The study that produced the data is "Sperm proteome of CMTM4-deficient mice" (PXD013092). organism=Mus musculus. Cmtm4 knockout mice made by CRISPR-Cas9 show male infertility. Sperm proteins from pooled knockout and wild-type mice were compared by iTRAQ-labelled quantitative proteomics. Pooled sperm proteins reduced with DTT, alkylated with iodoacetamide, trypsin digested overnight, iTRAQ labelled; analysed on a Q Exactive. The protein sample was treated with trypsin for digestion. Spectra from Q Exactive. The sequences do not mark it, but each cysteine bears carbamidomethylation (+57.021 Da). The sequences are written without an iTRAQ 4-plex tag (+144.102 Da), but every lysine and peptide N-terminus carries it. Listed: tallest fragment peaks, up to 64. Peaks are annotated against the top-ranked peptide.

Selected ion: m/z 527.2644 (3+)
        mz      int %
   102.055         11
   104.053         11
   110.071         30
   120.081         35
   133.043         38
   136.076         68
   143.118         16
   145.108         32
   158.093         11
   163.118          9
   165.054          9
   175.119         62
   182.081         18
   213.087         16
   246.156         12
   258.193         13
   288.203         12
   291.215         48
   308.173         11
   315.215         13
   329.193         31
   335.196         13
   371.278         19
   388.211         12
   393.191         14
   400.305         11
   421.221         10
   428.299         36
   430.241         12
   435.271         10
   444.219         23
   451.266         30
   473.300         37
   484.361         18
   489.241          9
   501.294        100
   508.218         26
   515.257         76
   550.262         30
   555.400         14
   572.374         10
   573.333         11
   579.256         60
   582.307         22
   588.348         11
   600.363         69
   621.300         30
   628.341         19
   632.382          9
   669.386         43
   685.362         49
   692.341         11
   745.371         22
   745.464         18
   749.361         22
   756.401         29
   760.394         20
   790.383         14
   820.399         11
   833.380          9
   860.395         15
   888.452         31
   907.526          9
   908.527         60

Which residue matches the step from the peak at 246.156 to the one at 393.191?
The gap comes to 147.035. The residue that fits is methionine (M) with oxidation, residue mass 147.035.

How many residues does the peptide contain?
It contains 13 residues.

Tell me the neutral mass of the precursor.
It is 1578.771 Da, since (m/z − 1.00728) × 3 gives that value.

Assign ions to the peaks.
y1 (175.12), y2 (246.16), y3 (393.19), y4 (508.22), y5 (579.26), y6 (692.34), y7 (749.36), y8 (820.40), b2 (388.21), b3 (501.29), b4 (600.36), b5 (760.39), b7 (888.45), y1-NH3 (158.09), y3-CH4SO (329.19), y4-CH4SO (444.22), y5-CH4SO (515.26), y6-CH4SO (628.34), y7-CH4SO (685.36), y8-CH4SO (756.40), a3 (473.30), imm(M) (104.05), imm(C(cam)) (133.04), tag ion (145.11)

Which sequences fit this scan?
WGLVCAGLADM[Oxidation]AR, 99%

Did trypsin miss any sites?
The peptide contains none.